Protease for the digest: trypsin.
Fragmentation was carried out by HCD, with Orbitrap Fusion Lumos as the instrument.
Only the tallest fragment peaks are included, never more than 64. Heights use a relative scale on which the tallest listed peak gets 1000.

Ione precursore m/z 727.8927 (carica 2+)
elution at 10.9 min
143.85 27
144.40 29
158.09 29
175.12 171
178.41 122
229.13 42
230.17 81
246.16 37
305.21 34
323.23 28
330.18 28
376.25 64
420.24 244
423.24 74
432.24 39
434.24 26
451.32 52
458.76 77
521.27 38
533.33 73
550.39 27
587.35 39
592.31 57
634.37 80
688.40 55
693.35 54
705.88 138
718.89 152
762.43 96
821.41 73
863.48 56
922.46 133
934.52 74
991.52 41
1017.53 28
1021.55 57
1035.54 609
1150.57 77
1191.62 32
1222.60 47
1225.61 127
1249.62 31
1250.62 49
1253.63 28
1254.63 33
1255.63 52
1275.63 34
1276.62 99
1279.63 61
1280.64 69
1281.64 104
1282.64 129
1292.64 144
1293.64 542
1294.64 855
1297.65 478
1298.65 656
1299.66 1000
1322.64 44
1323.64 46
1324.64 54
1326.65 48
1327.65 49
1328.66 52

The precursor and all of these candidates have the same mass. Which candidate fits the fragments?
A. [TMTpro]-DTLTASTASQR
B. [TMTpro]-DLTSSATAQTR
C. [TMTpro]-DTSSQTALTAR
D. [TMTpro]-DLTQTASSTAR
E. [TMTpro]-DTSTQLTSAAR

It is D, [TMTpro]-DLTQTASSTAR. Matched b and y fragment ions: 5 for A, 7 for B, 4 for C, 16 for D and 4 for E.

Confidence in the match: 99%
Ion assignments: {"175.12": "y1", "246.16": "y2", "434.24": "y4", "521.27": "y5", "592.31": "y6", "693.35": "y7", "821.41": "y8", "922.46": "y9", "1035.54": "y10", "420.24": "b1", "533.33": "b2", "634.37": "b3", "762.43": "b4", "863.48": "b5", "934.52": "b6", "1021.55": "b7", "158.09": "y1-NH3", "229.13": "y2-NH3", "330.18": "y3-NH3", "1017.53": "y10-H2O", "1191.62": "b9-H2O", "718.89": "p-H2O++", "305.21": "intact tag"}